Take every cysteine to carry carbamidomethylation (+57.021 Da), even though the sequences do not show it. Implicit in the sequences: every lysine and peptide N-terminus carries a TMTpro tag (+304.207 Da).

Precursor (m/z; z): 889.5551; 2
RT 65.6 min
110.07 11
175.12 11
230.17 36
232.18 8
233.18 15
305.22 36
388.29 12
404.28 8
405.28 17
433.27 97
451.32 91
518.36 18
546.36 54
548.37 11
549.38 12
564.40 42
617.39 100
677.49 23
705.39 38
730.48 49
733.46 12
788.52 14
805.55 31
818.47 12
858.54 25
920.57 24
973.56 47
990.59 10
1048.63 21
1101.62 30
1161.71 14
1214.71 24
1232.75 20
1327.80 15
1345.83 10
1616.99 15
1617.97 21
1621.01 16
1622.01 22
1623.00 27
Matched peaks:
451.32	y(1) +K
564.40	y(2) +L
677.49	y(3) +L
805.55	y(4) +Q
920.57	y(5) +D
1048.63	y(6) +Q
1161.71	y(7) +L
1232.75	y(8) +A
1345.83	y(9) +I
433.27	b(1) +Q
546.36	b(2) +I
617.39	b(3) +A
730.48	b(4) +L
858.54	b(5) +Q
973.56	b(6) +D
1101.62	b(7) +Q
1214.71	b(8) +L
1327.80	b(9) +L
788.52	y(4)-NH3
405.28	a(1)
518.36	a(2)
305.22	whole tag
Rank 1: QIALQDQLLK (high, 99%)
Formula: C68[13C]14H142N16[15N]4O22
Precursor mass error: -0.1 ppm
Intensity explained: 73%
From protein: Thyroid receptor-interacting protein 11 (TRIP11, Q15643)
Location: 114-123

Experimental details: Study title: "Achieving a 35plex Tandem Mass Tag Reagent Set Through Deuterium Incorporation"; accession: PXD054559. The sample was sourced from Homo sapiens. Conditions of this sample: material: cells. The digestion used trypsin. The experiment used HCD for fragmentation.